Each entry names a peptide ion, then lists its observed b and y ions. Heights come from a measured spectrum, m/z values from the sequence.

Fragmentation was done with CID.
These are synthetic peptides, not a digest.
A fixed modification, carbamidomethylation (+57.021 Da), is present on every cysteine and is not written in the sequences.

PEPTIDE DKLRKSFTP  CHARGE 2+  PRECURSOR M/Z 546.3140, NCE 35
217.118(2) = y2 / 438.259(1) = b7^2 / 488.801(100) = y8^2 / 641.409(2) = b5
848.499(2) = y7 / 875.510(4) = b7 / 976.557(4) = b8

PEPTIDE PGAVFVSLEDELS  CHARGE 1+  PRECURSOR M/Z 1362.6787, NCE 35
472.255(7) = b5 / 571.324(22) = b6 / 658.356(6) = b7 / 771.440(8) = b8
792.362(2) = y7 / 891.431(3) = y8 / 900.483(21) = b9 / 1015.509(48) = b10
1038.499(4) = y9 / 1137.567(1) = y10 / 1144.552(64) = b11 / 1208.604(1) = y11
1257.636(100) = b12

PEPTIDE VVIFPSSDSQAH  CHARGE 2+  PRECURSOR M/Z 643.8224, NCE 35
199.144(7) = b2 / 312.228(19) = b3 / 414.678(25) = y8^2 / 442.204(2) = y4
459.297(23) = b4 / 488.212(19) = y9^2 / 544.754(15) = y10^2 / 556.349(4) = b5
557.231(3) = y5 / 730.413(1) = b7 / 731.295(6) = y7 / 828.348(100) = y8
975.417(35) = y9 / 1088.501(19) = y10

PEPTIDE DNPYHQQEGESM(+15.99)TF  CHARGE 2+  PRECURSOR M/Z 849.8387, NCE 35
267.134(4) = y2 / 414.169(5) = y3 / 490.193(2) = b4 / 501.201(14) = y4
506.710(1) = b8^2 / 535.220(3) = b9^2 / 599.742(3) = b10^2 / 605.246(2) = y10^2
627.252(6) = b5 / 630.244(2) = y5 / 643.258(8) = b11^2 / 687.265(16) = y6
716.775(22) = b12^2 / 735.304(100) = y12^2 / 755.311(5) = b6 / 767.299(74) = b13^2
792.325(14) = y13^2 / 816.308(15) = y7 / 883.369(17) = b7 / 944.367(5) = y8
1012.412(28) = b8 / 1069.433(6) = b9 / 1072.425(4) = y9 / 1198.476(55) = b10
1209.484(6) = y10 / 1285.508(8) = b11 / 1432.543(7) = b12